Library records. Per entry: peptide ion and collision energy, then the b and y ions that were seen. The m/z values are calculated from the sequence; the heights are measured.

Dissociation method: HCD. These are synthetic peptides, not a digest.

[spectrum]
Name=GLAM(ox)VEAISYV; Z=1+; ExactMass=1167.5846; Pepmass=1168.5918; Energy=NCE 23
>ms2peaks
389.185 <20> "b4"
488.254 <60> "b5"
617.296 <160> "b6"
681.345 <40> "y6"
688.333 <440> "b7"
801.417 <999> "b8"
888.450 <360> "b9"
927.449 <20> "y8"
1051.513 <230> "b10"

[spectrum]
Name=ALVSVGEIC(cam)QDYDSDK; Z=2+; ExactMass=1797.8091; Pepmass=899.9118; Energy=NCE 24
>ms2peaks
147.113 <40> "y1"
185.128 <400> "b2"
262.140 <40> "y2"
284.197 <220> "b3"
349.172 <80> "y3"
371.229 <250> "b4"
464.199 <110> "y4"
470.297 <70> "b5"
527.319 <30> "b6"
572.235 <20> "y9^2"
627.262 <80> "y5"
656.361 <100> "b7"
665.267 <50> "y11^2"
714.801 <110> "y12^2"
742.289 <90> "y6"
758.317 <150> "y13^2"
769.445 <60> "b8"
807.851 <110> "y14^2"
864.393 <40> "y15^2"
870.348 <110> "y7"
1030.378 <480> "y8"
1057.535 <20> "b10"
1143.462 <270> "y9"
1272.505 <150> "y10"
1329.526 <999> "y11"
1335.625 <20> "b12"
1428.595 <170> "y12"
1515.627 <300> "y13"
1614.695 <50> "y14"

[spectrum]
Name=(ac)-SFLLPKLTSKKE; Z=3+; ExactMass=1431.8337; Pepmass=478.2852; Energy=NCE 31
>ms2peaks
148.060 <20> "y1"
276.155 <100> "y2"
277.118 <70> "b2"
353.211 <10> "y6^2"
390.202 <90> "b3"
404.250 <20> "y3"
417.258 <90> "y7^2"
465.785 <999> "y8^2"
491.282 <50> "y4"
522.327 <689> "y9^2"
578.869 <370> "y10^2"
592.330 <100> "y5"
652.403 <140> "y11^2"
705.414 <100> "y6"
833.509 <40> "y7"
930.562 <130> "y8"

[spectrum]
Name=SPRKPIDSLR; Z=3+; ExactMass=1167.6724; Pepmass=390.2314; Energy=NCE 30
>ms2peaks
175.119 <190> "y1"
185.092 <60> "b2"
235.148 <30> "b4^2"
283.674 <160> "b5^2"
288.203 <50> "y2"
340.216 <100> "b6^2"
350.703 <90> "y6^2"
375.235 <430> "y3"
397.730 <40> "b7^2"
414.751 <10> "y7^2"
441.246 <20> "b8^2"
469.288 <440> "b4"
490.262 <999> "y4"
492.801 <70> "y8^2"
541.327 <210> "y9^2"
566.341 <20> "b5"
603.346 <220> "y5"
700.399 <70> "y6"
828.494 <10> "y7"

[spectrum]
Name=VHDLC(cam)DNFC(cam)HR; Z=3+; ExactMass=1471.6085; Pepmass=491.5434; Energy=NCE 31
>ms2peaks
156.593 <50> "y2^2"
175.119 <400> "y1"
236.608 <70> "y3^2"
237.135 <639> "b2"
310.142 <240> "y4^2"
312.178 <420> "y2"
352.162 <280> "b3"
367.164 <220> "y5^2"
424.677 <50> "y6^2"
465.246 <200> "b4"
472.209 <999> "y3"
504.692 <230> "y7^2"
561.234 <170> "y8^2"
618.748 <420> "y9^2"
619.277 <569> "y4"
625.276 <110> "b5"
687.277 <180> "y10^2"
733.320 <290> "y5"
740.303 <190> "b6"
848.347 <220> "y6"
854.346 <190> "b7"
1008.377 <210> "y7"

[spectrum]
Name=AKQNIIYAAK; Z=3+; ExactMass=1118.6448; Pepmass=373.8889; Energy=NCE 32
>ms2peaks
147.113 <539> "y1"
200.139 <310> "b2"
218.150 <859> "y2"
221.624 <20> "b4^2"
226.629 <30> "y4^2"
278.166 <30> "b5^2"
289.187 <589> "y3"
328.198 <150> "b3"
442.241 <390> "b4"
452.250 <999> "y4"
555.325 <320> "b5"
565.334 <230> "y5"
668.409 <20> "b6"

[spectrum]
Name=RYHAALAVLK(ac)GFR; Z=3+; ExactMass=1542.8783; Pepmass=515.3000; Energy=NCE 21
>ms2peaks
175.119 <30> "y1"
229.119 <30> "b3^2"
264.638 <100> "b4^2"
275.161 <40> "y4^2"
300.156 <320> "b5^2"
322.187 <60> "y2"
331.703 <190> "y5^2"
356.698 <519> "b6^2"
379.209 <450> "y3"
381.237 <170> "y6^2"
392.217 <999> "b7^2"
416.756 <80> "y7^2"
441.751 <629> "b8^2"
457.231 <40> "b3"
473.298 <70> "y8^2"
498.293 <230> "b9^2"
528.268 <30> "b4"
549.314 <450> "y4"
583.346 <470> "b10^2"
599.305 <160> "b5"
611.856 <120> "b11^2"
662.398 <599> "y5"
685.391 <50> "b12^2"
712.389 <100> "b6"
761.467 <360> "y6"
783.426 <230> "b7"
832.504 <300> "y7"
882.494 <150> "b8"
945.588 <110> "y8"
995.578 <40> "b9"
1016.625 <20> "y9"

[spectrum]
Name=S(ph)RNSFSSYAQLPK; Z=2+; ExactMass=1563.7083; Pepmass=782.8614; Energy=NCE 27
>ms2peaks
147.113 <40> "y1"
244.166 <999> "y2"
324.107 <20> "b2"
357.250 <130> "y3"
485.308 <50> "y4"
505.192 <20> "b8^2"
540.711 <60> "b9^2"
556.345 <50> "y5"
604.740 <30> "b10^2"
661.282 <40> "b11^2"
672.250 <20> "b5"
699.362 <160> "y12^2"
719.409 <20> "y6"
759.282 <10> "b6"
806.441 <20> "y7"
846.314 <30> "b7"
893.473 <50> "y8"
1009.378 <40> "b8"
1040.541 <10> "y9"
1080.415 <40> "b9"
1127.573 <20> "y10"
1208.473 <130> "b10"
1241.616 <50> "y11"
1321.557 <250> "b11"

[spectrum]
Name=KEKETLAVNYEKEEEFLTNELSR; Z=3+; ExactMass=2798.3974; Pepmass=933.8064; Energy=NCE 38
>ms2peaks
175.119 <696> "y1"
258.145 <484> "b2"
262.151 <272> "y2"
375.235 <393> "y3"
386.240 <212> "b3"
504.278 <212> "y4"
507.285 <91> "b9^2"
515.282 <151> "b4"
588.817 <30> "b10^2"
616.330 <121> "b5"
618.321 <393> "y5"
719.368 <999> "y6"
729.414 <182> "b6"
747.875 <121> "y12^2"
800.451 <333> "b7"
832.452 <757> "y7"
899.520 <212> "b8"
979.521 <878> "y8"
1013.563 <151> "b9"
1091.549 <61> "b18^2"
1108.563 <575> "y9"
1237.606 <545> "y10"
1366.649 <424> "y11"
1494.743 <91> "y12"

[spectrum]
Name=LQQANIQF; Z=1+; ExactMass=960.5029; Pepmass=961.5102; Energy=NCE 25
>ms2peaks
242.150 <150> "b2"
294.145 <170> "y2"
370.208 <210> "b3"
407.229 <30> "y3"
441.246 <200> "b4"
555.289 <430> "b5"
592.309 <70> "y5"
668.373 <999> "b6"
720.367 <160> "y6"
796.431 <230> "b7"
848.426 <10> "y7"

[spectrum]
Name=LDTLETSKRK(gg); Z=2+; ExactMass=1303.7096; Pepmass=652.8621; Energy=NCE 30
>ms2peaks
229.118 <200> "b2"
261.156 <100> "y1"
330.166 <490> "b3"
417.257 <140> "y2"
431.741 <180> "y6^2"
488.283 <290> "y7^2"
538.807 <999> "y8^2"
545.352 <90> "y3"
596.320 <330> "y9^2"
632.384 <300> "y4"
733.432 <719> "y5"
862.474 <829> "y6"
975.558 <240> "y7"
1076.606 <170> "y8"

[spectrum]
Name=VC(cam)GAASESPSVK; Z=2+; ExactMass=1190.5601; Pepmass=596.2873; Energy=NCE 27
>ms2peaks
147.113 <30> "y1"
260.106 <470> "b2"
317.128 <150> "b3"
388.165 <110> "b4"
430.266 <90> "y4"
459.202 <50> "b5"
517.298 <100> "y5"
546.753 <480> "y11^2"
646.341 <80> "y6"
733.373 <290> "y7"
804.410 <350> "y8"
875.447 <100> "y9"
932.468 <999> "y10"
1092.499 <70> "y11"

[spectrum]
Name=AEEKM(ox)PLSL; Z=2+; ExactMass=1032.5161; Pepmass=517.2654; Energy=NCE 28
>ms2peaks
132.102 <400> "y1"
201.087 <629> "b2"
219.134 <999> "y2"
303.134 <90> "b5^2"
330.130 <70> "b3"
332.218 <30> "y3"
351.660 <180> "b6^2"
408.202 <70> "b7^2"
429.271 <170> "y4"
451.718 <300> "b8^2"
458.225 <160> "b4"
576.306 <90> "y5"
605.260 <579> "b5"
704.401 <170> "y6"
815.397 <589> "b7"
833.444 <509> "y7"
902.429 <250> "b8"
962.486 <30> "y8"